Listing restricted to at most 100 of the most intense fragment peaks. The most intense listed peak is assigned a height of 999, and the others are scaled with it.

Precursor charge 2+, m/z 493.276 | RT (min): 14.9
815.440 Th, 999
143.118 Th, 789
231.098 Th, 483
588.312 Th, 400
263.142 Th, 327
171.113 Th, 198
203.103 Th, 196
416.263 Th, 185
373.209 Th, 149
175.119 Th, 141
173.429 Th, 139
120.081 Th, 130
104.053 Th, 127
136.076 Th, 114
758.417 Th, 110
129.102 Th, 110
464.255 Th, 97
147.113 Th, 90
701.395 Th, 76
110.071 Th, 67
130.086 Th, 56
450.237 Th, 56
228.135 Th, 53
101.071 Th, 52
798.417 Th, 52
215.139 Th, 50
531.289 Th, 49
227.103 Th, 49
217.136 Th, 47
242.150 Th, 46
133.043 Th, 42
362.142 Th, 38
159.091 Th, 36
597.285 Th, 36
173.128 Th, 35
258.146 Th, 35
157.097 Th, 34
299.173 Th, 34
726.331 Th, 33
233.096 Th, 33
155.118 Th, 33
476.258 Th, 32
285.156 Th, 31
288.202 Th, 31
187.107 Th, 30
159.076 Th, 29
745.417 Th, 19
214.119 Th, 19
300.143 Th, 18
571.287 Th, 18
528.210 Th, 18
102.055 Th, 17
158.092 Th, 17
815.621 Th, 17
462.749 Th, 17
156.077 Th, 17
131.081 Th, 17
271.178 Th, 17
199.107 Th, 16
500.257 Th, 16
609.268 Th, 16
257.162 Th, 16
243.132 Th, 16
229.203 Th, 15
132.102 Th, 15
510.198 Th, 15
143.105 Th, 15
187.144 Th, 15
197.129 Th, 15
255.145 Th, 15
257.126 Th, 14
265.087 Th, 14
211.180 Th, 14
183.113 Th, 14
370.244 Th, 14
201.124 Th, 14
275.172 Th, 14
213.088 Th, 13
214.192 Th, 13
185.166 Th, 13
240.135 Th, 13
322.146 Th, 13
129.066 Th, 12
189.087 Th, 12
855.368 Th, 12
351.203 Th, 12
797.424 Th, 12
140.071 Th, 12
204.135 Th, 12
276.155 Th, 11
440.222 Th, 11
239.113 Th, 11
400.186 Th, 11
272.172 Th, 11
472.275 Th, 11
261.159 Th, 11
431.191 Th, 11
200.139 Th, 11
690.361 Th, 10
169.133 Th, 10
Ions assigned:
- y1 +R, 175.119
- y2 +I, 288.202
- y3 +Q, 416.263
- y4 +D, 531.289
- y5 +G, 588.312
- y6 +L, 701.395
- y6++, 351.203
- y7 +G, 758.417
- y8 +G, 815.440
- b2 +AV, 171.113
- b3 +G, 228.135
- b4 +G, 285.156
- y1-NH3, 158.092
- y2-NH3, 271.178
- y5-NH3, 571.287
- y8-H2O, 797.424
- y8-NH3, 798.417
- a2, 143.118
- a3, 200.139
- a4, 257.162
- int(VG-CO), 129.102
- int(VG), 157.097
- int(VGG), 214.119
- int(QI), 242.150
- Imm-Q, 101.071
Best candidate: AVGGLGDQIR
ID confidence: 0.99
Next best: nothing close
Modified residues: none | Order not shown by the fragments: A1-V2

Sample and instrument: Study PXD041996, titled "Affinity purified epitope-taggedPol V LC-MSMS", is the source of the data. Sample organism: Arabidopsis thaliana. Sample conditions: strain: T87 cell line; material: cultured cells; genotype: stably expressing 3xFLAG-10xHis-NRPE1 and GFP; extract: anti-FLAG affinity purified Pol V complex; medium: JPL3 medium. The digestion used trypsin. The mass spectrometer used was Q Exactive, with HCD as the fragmentation method.